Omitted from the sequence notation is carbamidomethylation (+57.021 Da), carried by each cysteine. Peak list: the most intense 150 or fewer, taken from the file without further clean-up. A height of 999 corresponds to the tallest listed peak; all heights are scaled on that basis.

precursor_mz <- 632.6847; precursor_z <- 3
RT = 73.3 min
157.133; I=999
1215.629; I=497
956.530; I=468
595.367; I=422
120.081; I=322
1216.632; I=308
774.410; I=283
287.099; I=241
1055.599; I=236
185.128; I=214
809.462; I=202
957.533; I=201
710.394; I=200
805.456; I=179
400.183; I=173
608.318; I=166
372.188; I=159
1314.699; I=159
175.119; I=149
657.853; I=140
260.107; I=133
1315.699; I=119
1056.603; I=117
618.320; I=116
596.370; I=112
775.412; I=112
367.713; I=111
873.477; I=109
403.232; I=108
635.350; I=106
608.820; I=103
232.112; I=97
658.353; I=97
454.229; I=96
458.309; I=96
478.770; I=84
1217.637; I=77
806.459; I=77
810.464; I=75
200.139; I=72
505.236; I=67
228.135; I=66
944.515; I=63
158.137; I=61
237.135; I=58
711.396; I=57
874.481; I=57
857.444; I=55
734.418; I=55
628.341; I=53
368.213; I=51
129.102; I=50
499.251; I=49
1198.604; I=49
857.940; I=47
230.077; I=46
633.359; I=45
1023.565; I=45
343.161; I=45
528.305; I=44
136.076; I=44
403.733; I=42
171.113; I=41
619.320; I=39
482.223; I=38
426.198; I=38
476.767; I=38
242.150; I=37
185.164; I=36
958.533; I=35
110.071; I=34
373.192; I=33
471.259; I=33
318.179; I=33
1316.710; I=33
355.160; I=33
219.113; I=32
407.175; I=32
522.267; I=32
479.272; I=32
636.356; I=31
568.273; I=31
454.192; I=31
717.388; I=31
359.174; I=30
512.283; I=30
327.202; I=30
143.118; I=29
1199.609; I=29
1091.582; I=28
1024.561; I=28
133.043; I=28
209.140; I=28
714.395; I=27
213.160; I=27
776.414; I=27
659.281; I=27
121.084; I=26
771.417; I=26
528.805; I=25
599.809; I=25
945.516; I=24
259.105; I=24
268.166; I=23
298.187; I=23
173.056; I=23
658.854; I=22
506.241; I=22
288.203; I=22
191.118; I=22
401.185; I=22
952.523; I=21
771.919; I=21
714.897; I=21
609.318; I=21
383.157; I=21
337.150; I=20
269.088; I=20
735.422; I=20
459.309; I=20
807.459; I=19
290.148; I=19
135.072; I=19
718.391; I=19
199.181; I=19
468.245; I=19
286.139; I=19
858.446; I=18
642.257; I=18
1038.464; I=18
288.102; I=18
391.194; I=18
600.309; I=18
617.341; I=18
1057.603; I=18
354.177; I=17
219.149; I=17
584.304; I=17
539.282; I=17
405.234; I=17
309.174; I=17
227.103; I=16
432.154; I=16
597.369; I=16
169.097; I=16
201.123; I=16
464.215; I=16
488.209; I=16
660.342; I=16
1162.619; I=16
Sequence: HVPSTLVAFAVGVLNTDR
Estimated confidence: confident
Other possibilities: n/a
Formula: C85H138N24O25; Error: +3.0 ppm; Matched intensity: 26%; Bonds covered: 14 of 17; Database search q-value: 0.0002; Residues whose order the peaks leave open: H1-V2, P3-T5
Matched peaks:
mz,ion
110.07,Imm-H
120.08,Imm-F
121.08,Imm-F isotope
175.12,y1
209.14,a2
228.14,AVG internal
237.14,b2
286.14,PST internal
290.15,y2
309.17,b6-H2O++
318.18,b6++
327.20,VLN internal
367.71,b7++
368.21,b7++ isotope
391.19,y3
403.23,b8++
403.73,b8++ isotope
476.77,b9++
488.21,y4-NH3
505.24,y4
506.24,y4 isotope
512.28,b10++
522.27,b5
617.34,b6-H2O
618.32,y5
619.32,y5 isotope
635.35,b6
636.36,b6 isotope
717.39,y6
718.39,y6 isotope
734.42,b7
735.42,b7 isotope
774.41,y7
775.41,y7 isotope
776.41,y7 2nd isotope
805.46,b8
806.46,b8 isotope
807.46,b8 2nd isotope
873.48,y8
874.48,y8 isotope
944.52,y9
945.52,y9 isotope
952.52,b9
1023.57,b10
1024.56,b10 isotope
1091.58,y10
1162.62,y11

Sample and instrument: The protease here was trypsin. Instrument = Orbitrap Exploris 480; fragmentation = HCD.